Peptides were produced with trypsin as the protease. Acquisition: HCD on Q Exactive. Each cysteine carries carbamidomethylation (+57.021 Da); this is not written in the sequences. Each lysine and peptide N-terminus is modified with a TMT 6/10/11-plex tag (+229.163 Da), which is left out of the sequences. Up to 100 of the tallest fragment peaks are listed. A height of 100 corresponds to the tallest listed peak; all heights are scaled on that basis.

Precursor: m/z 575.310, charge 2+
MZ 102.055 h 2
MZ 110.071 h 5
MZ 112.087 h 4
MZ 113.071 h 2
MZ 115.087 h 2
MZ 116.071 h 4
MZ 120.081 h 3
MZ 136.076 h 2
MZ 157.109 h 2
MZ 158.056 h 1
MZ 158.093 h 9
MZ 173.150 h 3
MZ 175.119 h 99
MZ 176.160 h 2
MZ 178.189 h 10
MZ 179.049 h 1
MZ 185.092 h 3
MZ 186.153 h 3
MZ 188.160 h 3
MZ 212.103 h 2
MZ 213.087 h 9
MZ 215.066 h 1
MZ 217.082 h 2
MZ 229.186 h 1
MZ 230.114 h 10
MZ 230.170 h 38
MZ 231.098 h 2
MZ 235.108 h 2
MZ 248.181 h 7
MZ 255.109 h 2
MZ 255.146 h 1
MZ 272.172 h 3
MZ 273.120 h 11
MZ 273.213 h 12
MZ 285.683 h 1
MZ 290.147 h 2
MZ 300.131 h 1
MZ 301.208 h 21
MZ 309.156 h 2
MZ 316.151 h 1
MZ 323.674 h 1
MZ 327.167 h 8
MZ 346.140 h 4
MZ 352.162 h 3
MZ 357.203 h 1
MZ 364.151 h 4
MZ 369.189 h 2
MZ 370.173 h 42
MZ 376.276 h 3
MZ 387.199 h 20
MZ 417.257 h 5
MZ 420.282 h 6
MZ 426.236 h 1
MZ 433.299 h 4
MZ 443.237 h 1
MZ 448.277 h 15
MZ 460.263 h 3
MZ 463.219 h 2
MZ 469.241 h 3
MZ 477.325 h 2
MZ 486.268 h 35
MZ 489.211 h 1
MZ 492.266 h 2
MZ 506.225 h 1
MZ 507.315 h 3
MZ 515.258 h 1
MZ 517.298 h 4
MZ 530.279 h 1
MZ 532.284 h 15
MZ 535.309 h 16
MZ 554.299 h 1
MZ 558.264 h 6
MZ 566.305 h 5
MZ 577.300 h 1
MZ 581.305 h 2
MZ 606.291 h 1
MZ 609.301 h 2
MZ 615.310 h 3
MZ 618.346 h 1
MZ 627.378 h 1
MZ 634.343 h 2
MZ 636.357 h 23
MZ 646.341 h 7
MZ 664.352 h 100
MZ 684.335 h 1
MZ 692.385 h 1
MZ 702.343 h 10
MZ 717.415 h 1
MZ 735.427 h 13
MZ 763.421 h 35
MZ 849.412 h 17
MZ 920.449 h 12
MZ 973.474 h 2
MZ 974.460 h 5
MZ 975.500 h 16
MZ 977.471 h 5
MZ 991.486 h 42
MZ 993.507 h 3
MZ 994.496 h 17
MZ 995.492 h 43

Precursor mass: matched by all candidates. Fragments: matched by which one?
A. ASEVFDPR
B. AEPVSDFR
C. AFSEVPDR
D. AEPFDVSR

Answer: C, AFSEVPDR.

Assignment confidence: 99%
Labelled peaks: 664.352 is b4, 175.119 is y1, 370.173 is y3-NH3, 230.170 is tag ion, 763.421 is b5, 486.268 is y4, 636.357 is a4, 301.208 is b1, 387.199 is y3, 849.412 is y7, 975.500 is b7, 535.309 is b3, 448.277 is b2, 735.427 is a5, 273.213 is a1, 273.120 is y2-NH3, 702.343 is y6, 158.093 is y1-NH3, 213.087 is internal PD, 646.341 is b4-H2O, 420.282 is a2, 566.305 is precursor-H2O^2, 112.087 is R-NH3 immonium, 517.298 is b3-H2O, 346.140 is internal FSE-H2O, 364.151 is internal FSE, 469.241 is y4-NH3, 185.092 is internal PD-CO, 120.081 is F immonium, 507.315 is a3, 615.310 is y5, 157.109 is y1-H2O, 102.055 is E immonium, 290.147 is y2, 235.108 is internal FS, 217.082 is internal SE, 369.189 is y3-H2O, 463.219 is internal FSEV, 316.151 is internal SEV, 684.335 is y6-H2O